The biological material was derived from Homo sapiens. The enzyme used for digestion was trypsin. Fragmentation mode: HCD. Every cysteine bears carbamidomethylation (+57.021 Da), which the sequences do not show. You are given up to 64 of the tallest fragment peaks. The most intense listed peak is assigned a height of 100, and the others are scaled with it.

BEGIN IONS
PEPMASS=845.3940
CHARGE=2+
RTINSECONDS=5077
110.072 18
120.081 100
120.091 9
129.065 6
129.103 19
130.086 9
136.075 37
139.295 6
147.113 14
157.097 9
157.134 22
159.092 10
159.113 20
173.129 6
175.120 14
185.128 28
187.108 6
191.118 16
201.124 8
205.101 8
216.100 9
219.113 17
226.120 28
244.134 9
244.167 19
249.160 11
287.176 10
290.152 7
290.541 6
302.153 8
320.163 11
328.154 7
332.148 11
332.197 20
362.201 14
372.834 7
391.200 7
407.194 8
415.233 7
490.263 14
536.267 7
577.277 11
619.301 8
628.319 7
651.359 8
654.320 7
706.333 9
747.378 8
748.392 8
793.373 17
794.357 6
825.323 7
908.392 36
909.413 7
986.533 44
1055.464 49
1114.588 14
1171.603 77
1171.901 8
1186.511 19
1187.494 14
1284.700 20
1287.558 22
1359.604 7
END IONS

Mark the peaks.
- immonium F, 120.081
- y1-H2O, 129.103
- y1-NH3, 130.086
- y1, 147.113
- a2, 157.134
- b2, 185.128
- AFA internal, 290.152
- FAT internal, 320.163
- b3, 332.197
- y3, 362.201
- AFAT internal, 391.200
- y4, 490.263
- y5, 619.301
- y6, 706.333
- y7, 793.373
- y8, 908.392
- y9, 1055.464
- y10, 1186.511
- y11, 1287.558

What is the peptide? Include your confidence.
LAFATMFN[Deamidated]SSEQSQK, 98%

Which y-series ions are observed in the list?
y1, y3, y4, y5, y6, y7, y8, y9, y10 and y11.

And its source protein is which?
Glutathione hydrolase 1 proenzyme (GGT1, P19440), residues 113 to 127.

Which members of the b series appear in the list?
b2 and b3.